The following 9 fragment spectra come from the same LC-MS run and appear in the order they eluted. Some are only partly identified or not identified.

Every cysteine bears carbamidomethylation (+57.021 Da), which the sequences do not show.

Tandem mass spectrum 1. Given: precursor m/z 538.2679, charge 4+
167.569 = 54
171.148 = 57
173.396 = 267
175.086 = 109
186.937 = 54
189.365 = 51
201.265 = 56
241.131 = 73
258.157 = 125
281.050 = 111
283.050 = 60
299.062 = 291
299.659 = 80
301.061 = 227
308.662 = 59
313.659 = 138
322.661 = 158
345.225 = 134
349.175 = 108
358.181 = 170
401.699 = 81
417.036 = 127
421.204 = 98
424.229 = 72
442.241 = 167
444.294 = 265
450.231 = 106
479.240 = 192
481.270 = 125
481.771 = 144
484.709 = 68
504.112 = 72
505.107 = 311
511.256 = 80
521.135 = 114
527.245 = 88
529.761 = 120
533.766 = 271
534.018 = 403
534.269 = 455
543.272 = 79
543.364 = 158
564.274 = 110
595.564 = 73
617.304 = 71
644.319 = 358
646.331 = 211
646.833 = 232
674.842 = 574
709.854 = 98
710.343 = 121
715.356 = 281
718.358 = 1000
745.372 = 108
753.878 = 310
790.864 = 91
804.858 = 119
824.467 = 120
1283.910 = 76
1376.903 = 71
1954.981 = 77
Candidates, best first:
#1 TRPSW(ox)ASGSNEHGSHVVGLR, probability 0.75
Fragment matches:
167.569 = 54 "?"
171.148 = 57 "?"
173.396 = 267 "?"
175.086 = 109 "?"
186.937 = 54 "?"
189.365 = 51 "?"
201.265 = 56 "?"
241.131 = 73 "b2-NH3"
258.157 = 125 "b2"
281.050 = 111 "?"
283.050 = 60 "?"
299.062 = 291 "?"
299.659 = 80 "?"
301.061 = 227 "?"
308.662 = 59 "?"
313.659 = 138 "b5-H2O²⁺"
322.661 = 158 "b5²⁺"
345.225 = 134 "y3"
349.175 = 108 "b6-H2O²⁺"
358.181 = 170 "b6²⁺"
401.699 = 81 "b7²⁺"
417.036 = 127 "?"
421.204 = 98 "b8-H2O²⁺"
424.229 = 72 "b4-H2O"
442.241 = 167 "b4"
444.294 = 265 "y4"
450.231 = 106 "y13³⁺"
479.240 = 192 "y14³⁺"
481.270 = 125 "y9²⁺"
481.771 = 144 "y9²⁺ isotope"
484.709 = 68 "?"
504.112 = 72 "?"
505.107 = 311 "?"
511.256 = 80 "?"
521.135 = 114 "?"
527.245 = 88 "?"
529.761 = 120 "?"
533.766 = 271 "prec-H2O⁴⁺"
534.018 = 403 "prec-NH3⁴⁺"
534.269 = 455 "prec-NH3⁴⁺ isotope"
543.272 = 79 "int(RPSW(ox))"
543.364 = 158 "y5"
564.274 = 110 "?"
595.564 = 73 "?"
617.304 = 71 "?"
644.319 = 358 "b5"
646.331 = 211 "y12²⁺"
646.833 = 232 "y12²⁺ isotope"
674.842 = 574 "y13²⁺"
709.854 = 98 "y14-NH3²⁺"
710.343 = 121 "?"
715.356 = 281 "b6"
718.358 = 1000 "y14²⁺"
745.372 = 108 "y15-NH3²⁺"
753.878 = 310 "y15²⁺"
790.864 = 91 "?"
804.858 = 119 "?"
824.467 = 120 "y8"
1283.910 = 76 "?"
1376.903 = 71 "?"
1954.981 = 77 "?"

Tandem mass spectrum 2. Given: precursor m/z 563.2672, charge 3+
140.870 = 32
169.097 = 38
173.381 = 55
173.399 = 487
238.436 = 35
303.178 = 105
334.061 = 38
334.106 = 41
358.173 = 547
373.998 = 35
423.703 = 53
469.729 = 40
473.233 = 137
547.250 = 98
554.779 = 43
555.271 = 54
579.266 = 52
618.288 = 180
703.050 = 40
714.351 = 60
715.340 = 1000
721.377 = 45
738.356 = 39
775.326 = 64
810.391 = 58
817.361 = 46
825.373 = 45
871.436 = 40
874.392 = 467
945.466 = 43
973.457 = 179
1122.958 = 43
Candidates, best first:
#1 VCHSLGYGVPAEN(deam)QR, probability 0.80
#2 VCHSLGYGVPAENQ(deam)R, probability 0.05
The peaks do not settle the modification site.
Fragment matches for the leading candidate:
140.870 = 32 "?"
169.097 = 38 "int(PA)"
173.381 = 55 "?"
173.399 = 487 "?"
238.436 = 35 "?"
303.178 = 105 "y2"
334.061 = 38 "?"
334.106 = 41 "?"
358.173 = 547 "y6²⁺"
373.998 = 35 "?"
423.703 = 53 "?"
469.729 = 40 "?"
473.233 = 137 "?"
547.250 = 98 "y4"
554.779 = 43 "?"
555.271 = 54 "?"
579.266 = 52 "?"
618.288 = 180 "y5"
703.050 = 40 "?"
714.351 = 60 "?"
715.340 = 1000 "y6"
721.377 = 45 "?"
738.356 = 39 "?"
775.326 = 64 "?"
810.391 = 58 "?"
817.361 = 46 "?"
825.373 = 45 "?"
871.436 = 40 "y8"
874.392 = 467 "b8"
945.466 = 43 "a9"
973.457 = 179 "b9"
1122.958 = 43 "?"

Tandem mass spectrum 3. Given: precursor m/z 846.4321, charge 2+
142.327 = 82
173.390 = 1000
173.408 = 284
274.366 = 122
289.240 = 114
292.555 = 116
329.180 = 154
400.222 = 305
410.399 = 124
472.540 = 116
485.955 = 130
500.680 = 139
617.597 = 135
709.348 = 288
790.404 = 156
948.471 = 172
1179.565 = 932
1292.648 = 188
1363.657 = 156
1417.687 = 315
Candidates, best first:
#1 SLQAIGSSGTGASAESLR, probability 0.90
Fragment matches:
142.327 = 82 "?"
173.390 = 1000 "?"
173.408 = 284 "?"
274.366 = 122 "?"
289.240 = 114 "?"
292.555 = 116 "?"
329.180 = 154 "b3"
400.222 = 305 "b4"
410.399 = 124 "?"
472.540 = 116 "?"
485.955 = 130 "?"
500.680 = 139 "?"
617.597 = 135 "?"
709.348 = 288 "?"
790.404 = 156 "y8"
948.471 = 172 "y10"
1179.565 = 932 "y13"
1292.648 = 188 "y14"
1363.657 = 156 "y15"
1417.687 = 315 "?"

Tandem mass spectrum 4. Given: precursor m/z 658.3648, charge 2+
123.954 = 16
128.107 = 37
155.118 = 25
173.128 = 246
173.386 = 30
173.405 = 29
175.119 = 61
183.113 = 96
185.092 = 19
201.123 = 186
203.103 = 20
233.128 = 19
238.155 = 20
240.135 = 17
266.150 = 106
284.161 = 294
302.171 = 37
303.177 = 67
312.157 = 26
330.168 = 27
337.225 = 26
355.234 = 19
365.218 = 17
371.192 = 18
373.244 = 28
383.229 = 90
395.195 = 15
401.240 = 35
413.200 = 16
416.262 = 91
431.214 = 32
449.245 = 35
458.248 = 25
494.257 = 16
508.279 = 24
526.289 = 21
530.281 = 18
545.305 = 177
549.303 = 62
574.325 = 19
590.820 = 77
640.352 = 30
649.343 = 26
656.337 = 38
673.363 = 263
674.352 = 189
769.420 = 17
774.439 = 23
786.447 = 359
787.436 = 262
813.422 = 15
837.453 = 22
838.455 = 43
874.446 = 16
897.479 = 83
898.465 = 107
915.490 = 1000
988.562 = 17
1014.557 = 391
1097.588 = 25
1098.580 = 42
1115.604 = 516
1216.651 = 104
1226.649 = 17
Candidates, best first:
#1 VTTVQ(deam)LQELQR, probability 0.98
Fragment matches:
123.954 = 16 "?"
128.107 = 37 "?"
155.118 = 25 "?"
173.128 = 246 "a2"
173.386 = 30 "?"
173.405 = 29 "?"
175.119 = 61 "y1"
183.113 = 96 "b2-H2O"
185.092 = 19 "int(TT-H2O)"
201.123 = 186 "b2"
203.103 = 20 "int(TT)"
233.128 = 19 "?"
238.155 = 20 "?"
240.135 = 17 "?"
266.150 = 106 "?"
284.161 = 294 "b3-H2O"
302.171 = 37 "b3"
303.177 = 67 "y2"
312.157 = 26 "int(TVQ(deam)-H2O)"
330.168 = 27 "int(TVQ(deam))"
337.225 = 26 "?"
355.234 = 19 "?"
365.218 = 17 "?"
371.192 = 18 "int(Q(deam)LQ)"
373.244 = 28 "a4"
383.229 = 90 "b4-H2O"
395.195 = 15 "?"
401.240 = 35 "b4"
413.200 = 16 "?"
416.262 = 91 "y3"
431.214 = 32 "int(TTVQ(deam))"
449.245 = 35 "y7-H2O²⁺"
458.248 = 25 "y7²⁺"
494.257 = 16 "?"
508.279 = 24 "?"
526.289 = 21 "?"
530.281 = 18 "b5"
545.305 = 177 "y4"
549.303 = 62 "y9-H2O²⁺"
574.325 = 19 "?"
590.820 = 77 "?"
640.352 = 30 "?"
649.343 = 26 "?"
656.337 = 38 "y5-NH3"
673.363 = 263 "y5"
674.352 = 189 "?"
769.420 = 17 "y6-NH3"
774.439 = 23 "?"
786.447 = 359 "y6"
787.436 = 262 "?"
813.422 = 15 "?"
837.453 = 22 "?"
838.455 = 43 "?"
874.446 = 16 "?"
897.479 = 83 "y7-H2O"
898.465 = 107 "y7-NH3"
915.490 = 1000 "y7"
988.562 = 17 "?"
1014.557 = 391 "y8"
1097.588 = 25 "y9-H2O"
1098.580 = 42 "y9-NH3"
1115.604 = 516 "y9"
1216.651 = 104 "y10"
1226.649 = 17 "?"

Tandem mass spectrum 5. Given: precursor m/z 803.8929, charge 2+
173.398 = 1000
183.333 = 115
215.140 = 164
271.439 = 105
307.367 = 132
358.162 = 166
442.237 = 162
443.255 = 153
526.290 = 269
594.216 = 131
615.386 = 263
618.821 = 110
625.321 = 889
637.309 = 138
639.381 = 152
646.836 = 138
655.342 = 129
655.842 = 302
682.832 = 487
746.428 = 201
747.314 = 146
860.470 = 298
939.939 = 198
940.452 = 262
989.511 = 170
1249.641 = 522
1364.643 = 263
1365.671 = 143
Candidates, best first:
#1 LEDPYENMGAQLVK, probability 0.90
Fragment matches:
173.398 = 1000 "?"
183.333 = 115 "?"
215.140 = 164 "a2"
271.439 = 105 "?"
307.367 = 132 "?"
358.162 = 166 "b3"
442.237 = 162 "?"
443.255 = 153 "?"
526.290 = 269 "?"
594.216 = 131 "?"
615.386 = 263 "y6"
618.821 = 110 "?"
625.321 = 889 "y11²⁺"
637.309 = 138 "?"
639.381 = 152 "?"
646.836 = 138 "?"
655.342 = 129 "?"
655.842 = 302 "?"
682.832 = 487 "y12²⁺"
746.428 = 201 "y7"
747.314 = 146 "b6"
860.470 = 298 "y8"
939.939 = 198 "?"
940.452 = 262 "?"
989.511 = 170 "y9"
1249.641 = 522 "y11"
1364.643 = 263 "y12"
1365.671 = 143 "?"

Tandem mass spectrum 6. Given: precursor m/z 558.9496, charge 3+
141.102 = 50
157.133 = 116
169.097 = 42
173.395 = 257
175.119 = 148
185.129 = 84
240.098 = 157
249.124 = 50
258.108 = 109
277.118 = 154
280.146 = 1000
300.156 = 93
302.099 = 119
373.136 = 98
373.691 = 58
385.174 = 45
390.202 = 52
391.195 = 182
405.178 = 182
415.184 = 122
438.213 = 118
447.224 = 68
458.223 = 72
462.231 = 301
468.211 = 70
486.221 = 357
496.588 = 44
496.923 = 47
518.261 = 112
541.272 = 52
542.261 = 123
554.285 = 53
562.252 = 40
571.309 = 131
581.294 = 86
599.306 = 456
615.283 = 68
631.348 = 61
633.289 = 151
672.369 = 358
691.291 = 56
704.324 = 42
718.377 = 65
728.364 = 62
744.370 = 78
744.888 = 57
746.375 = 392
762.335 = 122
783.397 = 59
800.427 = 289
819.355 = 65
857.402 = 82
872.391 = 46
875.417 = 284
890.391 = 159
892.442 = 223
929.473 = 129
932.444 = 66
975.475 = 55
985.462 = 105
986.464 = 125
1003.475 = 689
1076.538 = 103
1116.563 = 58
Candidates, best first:
#1 IAN(deam)GEIFEQIPASER, probability 0.98
Fragment matches:
141.102 = 50 "int(PA-CO)"
157.133 = 116 "a2"
169.097 = 42 "int(PA)"
173.395 = 257 "?"
175.119 = 148 "y1"
185.129 = 84 "b2"
240.098 = 157 "int(EQ-H2O)"
249.124 = 50 "int(FE-CO)"
258.108 = 109 "int(EQ)"
277.118 = 154 "int(FE)"
280.146 = 1000 "y5²⁺"
300.156 = 93 "b3"
302.099 = 119 "int(N(deam)GE)"
373.136 = 98 "int(AN(deam)GE)"
373.691 = 58 "?"
385.174 = 45 "int(PASE)"
390.202 = 52 "int(EIF)"
391.195 = 182 "y3"
405.178 = 182 "int(FEQ)"
415.184 = 122 "int(N(deam)GEI)"
438.213 = 118 "?"
447.224 = 68 "int(GEIF)"
458.223 = 72 "a5"
462.231 = 301 "y4"
468.211 = 70 "b5-H2O"
486.221 = 357 "b5"
496.588 = 44 "?"
496.923 = 47 "?"
518.261 = 112 "int(IFEQ)"
541.272 = 52 "y5-H2O"
542.261 = 123 "y5-NH3"
554.285 = 53 "?"
562.252 = 40 "?"
571.309 = 131 "a6"
581.294 = 86 "b6-H2O"
599.306 = 456 "b6"
615.283 = 68 "?"
631.348 = 61 "?"
633.289 = 151 "?"
672.369 = 358 "y6"
691.291 = 56 "?"
704.324 = 42 "?"
718.377 = 65 "a7"
728.364 = 62 "b7-H2O"
744.370 = 78 "?"
744.888 = 57 "?"
746.375 = 392 "b7"
762.335 = 122 "?"
783.397 = 59 "y7-NH3"
800.427 = 289 "y7"
819.355 = 65 "?"
857.402 = 82 "b8-H2O"
872.391 = 46 "?"
875.417 = 284 "b8"
890.391 = 159 "?"
892.442 = 223 "?"
929.473 = 129 "y8"
932.444 = 66 "?"
975.475 = 55 "a9"
985.462 = 105 "b9-H2O"
986.464 = 125 "b9-H2O isotope"
1003.475 = 689 "b9"
1076.538 = 103 "y9"
1116.563 = 58 "b10"

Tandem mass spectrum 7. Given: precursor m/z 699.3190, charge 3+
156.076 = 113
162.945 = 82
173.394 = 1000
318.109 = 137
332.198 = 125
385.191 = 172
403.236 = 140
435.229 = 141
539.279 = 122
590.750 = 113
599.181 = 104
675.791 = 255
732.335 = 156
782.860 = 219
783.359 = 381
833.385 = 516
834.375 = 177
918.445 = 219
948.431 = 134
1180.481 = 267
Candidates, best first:
#1 EMGITTIAVYSDADRDAMH, probability 0.90
Fragment matches:
156.076 = 113 "y1"
162.945 = 82 "?"
173.394 = 1000 "?"
318.109 = 137 "b3"
332.198 = 125 "?"
385.191 = 172 "?"
403.236 = 140 "?"
435.229 = 141 "?"
539.279 = 122 "?"
590.750 = 113 "y10²⁺"
599.181 = 104 "?"
675.791 = 255 "y12²⁺"
732.335 = 156 "y13²⁺"
782.860 = 219 "y14²⁺"
783.359 = 381 "y14²⁺ isotope"
833.385 = 516 "y15²⁺"
834.375 = 177 "?"
918.445 = 219 "y17²⁺"
948.431 = 134 "?"
1180.481 = 267 "y10"

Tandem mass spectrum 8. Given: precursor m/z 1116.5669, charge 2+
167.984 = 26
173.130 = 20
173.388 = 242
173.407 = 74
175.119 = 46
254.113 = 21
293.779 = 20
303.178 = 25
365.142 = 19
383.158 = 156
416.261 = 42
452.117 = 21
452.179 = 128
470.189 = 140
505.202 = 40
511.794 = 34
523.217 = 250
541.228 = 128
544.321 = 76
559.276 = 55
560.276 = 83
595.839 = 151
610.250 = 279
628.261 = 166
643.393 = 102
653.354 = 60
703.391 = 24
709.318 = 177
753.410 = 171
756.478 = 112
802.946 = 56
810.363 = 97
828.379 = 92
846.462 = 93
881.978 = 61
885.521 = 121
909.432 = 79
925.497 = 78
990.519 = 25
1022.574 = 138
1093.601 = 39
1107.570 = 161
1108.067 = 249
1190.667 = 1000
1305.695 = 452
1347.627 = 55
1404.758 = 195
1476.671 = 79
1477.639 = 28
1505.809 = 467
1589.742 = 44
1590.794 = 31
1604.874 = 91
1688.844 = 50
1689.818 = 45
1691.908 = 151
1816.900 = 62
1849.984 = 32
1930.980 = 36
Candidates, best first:
#1 VN(-nh3)GESASVTVDPAHEIVQIQR, probability 0.70
Fragment matches:
167.984 = 26 "?"
173.130 = 20 "?"
173.388 = 242 "?"
173.407 = 74 "?"
175.119 = 46 "y1"
254.113 = 21 "b3"
293.779 = 20 "?"
303.178 = 25 "y2"
365.142 = 19 "b4-H2O"
383.158 = 156 "b4"
416.261 = 42 "y3"
452.117 = 21 "?"
452.179 = 128 "b5-H2O"
470.189 = 140 "b5"
505.202 = 40 "?"
511.794 = 34 "?"
523.217 = 250 "b6-H2O"
541.228 = 128 "b6"
544.321 = 76 "y4"
559.276 = 55 "?"
560.276 = 83 "?"
595.839 = 151 "y10²⁺"
610.250 = 279 "b7-H2O"
628.261 = 166 "b7"
643.393 = 102 "y5"
653.354 = 60 "y11²⁺"
703.391 = 24 "?"
709.318 = 177 "b8-H2O"
753.410 = 171 "y13²⁺"
756.478 = 112 "y6"
802.946 = 56 "y14²⁺"
810.363 = 97 "b9-H2O"
828.379 = 92 "b9"
846.462 = 93 "y15²⁺"
881.978 = 61 "y16²⁺"
885.521 = 121 "y7"
909.432 = 79 "b10-H2O"
925.497 = 78 "y17²⁺"
990.519 = 25 "?"
1022.574 = 138 "y8"
1093.601 = 39 "y9"
1107.570 = 161 "prec-H2O²⁺"
1108.067 = 249 "prec-NH3²⁺"
1190.667 = 1000 "y10"
1305.695 = 452 "y11"
1347.627 = 55 "b14"
1404.758 = 195 "y12"
1476.671 = 79 "b15"
1477.639 = 28 "?"
1505.809 = 467 "y13"
1589.742 = 44 "b16"
1590.794 = 31 "?"
1604.874 = 91 "y14"
1688.844 = 50 "b17"
1689.818 = 45 "?"
1691.908 = 151 "y15"
1816.900 = 62 "b18"
1849.984 = 32 "y17"
1930.980 = 36 "?"

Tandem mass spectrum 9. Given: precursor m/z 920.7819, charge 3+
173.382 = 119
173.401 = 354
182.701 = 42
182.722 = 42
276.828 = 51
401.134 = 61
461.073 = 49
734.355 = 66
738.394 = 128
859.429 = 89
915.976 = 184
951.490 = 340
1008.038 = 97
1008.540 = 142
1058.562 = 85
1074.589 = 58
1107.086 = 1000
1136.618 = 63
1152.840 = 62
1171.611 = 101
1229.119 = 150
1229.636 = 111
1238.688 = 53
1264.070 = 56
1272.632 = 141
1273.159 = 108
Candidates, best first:
#1 ESSDQ(deam)PTLAIEELDNSDFVQRPLR, probability 0.90
Fragment matches:
173.382 = 119 "?"
173.401 = 354 "?"
182.701 = 42 "?"
182.722 = 42 "?"
276.828 = 51 "?"
401.134 = 61 "b4-H2O"
461.073 = 49 "?"
734.355 = 66 "?"
738.394 = 128 "?"
859.429 = 89 "y14²⁺"
915.976 = 184 "y15²⁺"
951.490 = 340 "y16²⁺"
1008.038 = 97 "y17²⁺"
1008.540 = 142 "y17²⁺ isotope"
1058.562 = 85 "y18²⁺"
1074.589 = 58 "?"
1107.086 = 1000 "y19²⁺"
1136.618 = 63 "?"
1152.840 = 62 "?"
1171.611 = 101 "y20²⁺"
1229.119 = 150 "y21²⁺"
1229.636 = 111 "?"
1238.688 = 53 "?"
1264.070 = 56 "?"
1272.632 = 141 "y22²⁺"
1273.159 = 108 "?"

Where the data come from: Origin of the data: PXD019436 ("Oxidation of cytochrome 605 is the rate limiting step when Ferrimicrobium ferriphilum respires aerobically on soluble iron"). Sample source (organism): Ferrimicrobium acidiphilum DSM 19497. enzyme=trypsin. Note that the data were acquired on Orbitrap Fusion with HCD fragmentation.